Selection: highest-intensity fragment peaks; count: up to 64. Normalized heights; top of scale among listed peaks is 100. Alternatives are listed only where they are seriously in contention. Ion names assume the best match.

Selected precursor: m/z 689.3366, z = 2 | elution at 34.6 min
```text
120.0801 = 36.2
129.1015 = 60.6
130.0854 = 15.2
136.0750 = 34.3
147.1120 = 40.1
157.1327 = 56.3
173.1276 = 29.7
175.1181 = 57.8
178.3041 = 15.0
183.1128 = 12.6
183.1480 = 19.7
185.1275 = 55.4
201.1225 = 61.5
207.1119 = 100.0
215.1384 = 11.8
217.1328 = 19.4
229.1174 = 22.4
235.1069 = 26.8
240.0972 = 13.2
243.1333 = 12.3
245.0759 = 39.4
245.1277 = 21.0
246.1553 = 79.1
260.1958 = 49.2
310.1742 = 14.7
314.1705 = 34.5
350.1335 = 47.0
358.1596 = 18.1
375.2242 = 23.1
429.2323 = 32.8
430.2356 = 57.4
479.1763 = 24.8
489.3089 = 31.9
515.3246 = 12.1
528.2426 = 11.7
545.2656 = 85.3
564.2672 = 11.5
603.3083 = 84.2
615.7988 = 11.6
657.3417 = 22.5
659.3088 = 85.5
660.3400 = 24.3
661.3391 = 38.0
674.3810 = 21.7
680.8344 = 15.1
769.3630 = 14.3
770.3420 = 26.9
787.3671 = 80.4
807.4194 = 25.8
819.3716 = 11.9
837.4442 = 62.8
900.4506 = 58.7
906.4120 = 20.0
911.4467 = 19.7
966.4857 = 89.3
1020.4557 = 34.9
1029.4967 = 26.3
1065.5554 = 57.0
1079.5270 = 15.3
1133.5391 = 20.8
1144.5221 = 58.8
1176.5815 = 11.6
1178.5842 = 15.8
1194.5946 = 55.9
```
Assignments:
  175.1181 y1 +R
  603.3083 y5
  906.4120 y8 +STD
  1020.4557 y9 +N
  1133.5391 y10 +L
  615.7988 y11^2 +P
  245.1277 b2 +FP
  217.1328 a2
  120.0801 F immonium
Candidates, best first:
#1 FPLNSTDPTTER (confidence 0.99)
Molecular formula: C59H92N16O22 | Monoisotopic mass: 1376.6572 Da | Error: +1.0 ppm | Cleavages seen: 6 of 11 | Observed mass: 1376.659 Da

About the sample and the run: Experimental condition: organism: Dichocoenia stokesii; material: coral nubbin (tissue with skeleton). The protease used was trypsin. MS instrument: Orbitrap Fusion Lumos.